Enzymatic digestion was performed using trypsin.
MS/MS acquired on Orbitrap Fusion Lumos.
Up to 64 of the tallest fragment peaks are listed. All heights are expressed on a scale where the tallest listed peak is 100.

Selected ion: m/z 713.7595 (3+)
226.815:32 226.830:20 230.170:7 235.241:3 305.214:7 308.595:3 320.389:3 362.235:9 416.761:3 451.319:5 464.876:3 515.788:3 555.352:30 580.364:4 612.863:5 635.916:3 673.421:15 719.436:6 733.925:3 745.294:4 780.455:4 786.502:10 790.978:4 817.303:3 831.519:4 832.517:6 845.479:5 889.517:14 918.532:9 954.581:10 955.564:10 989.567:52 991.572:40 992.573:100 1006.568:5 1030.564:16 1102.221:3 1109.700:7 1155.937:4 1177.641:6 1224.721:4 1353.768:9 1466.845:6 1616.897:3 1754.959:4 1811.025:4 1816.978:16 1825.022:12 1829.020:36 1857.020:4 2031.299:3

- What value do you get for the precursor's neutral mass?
  It comes to 2138.257 Da, via (m/z − 1.00728) × 3.

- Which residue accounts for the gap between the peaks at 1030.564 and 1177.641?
  The observed gap, 147.077, agrees with the residue mass of phenylalanine (F), 147.068.

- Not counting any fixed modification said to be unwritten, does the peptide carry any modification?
  Yes. Reportable: a TMTpro tag on the N-terminus and a TMTpro tag on K13.

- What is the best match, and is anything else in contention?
  [TMTpro]-GPTLLEDFILREK[TMTpro] [0.99]

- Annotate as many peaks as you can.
  y6²⁺ = 555.352 | b7 = 1030.564 | b4 = 673.421 | y12²⁺ = 889.517 | b5 = 786.502 | y8 = 1353.768 | b1 = 362.235 | y6 = 1109.700 | cleaved tag = 305.214 | y4-NH3 = 832.517 | y9 = 1466.845 | b8 = 1177.641 | y3-NH3 = 719.436 | y1 = 451.319 | y7²⁺ = 612.863 | y7 = 1224.721 | y2 = 580.364 | b11²⁺ = 780.455 | y9²⁺ = 733.925 | y4-NH3²⁺ = 416.761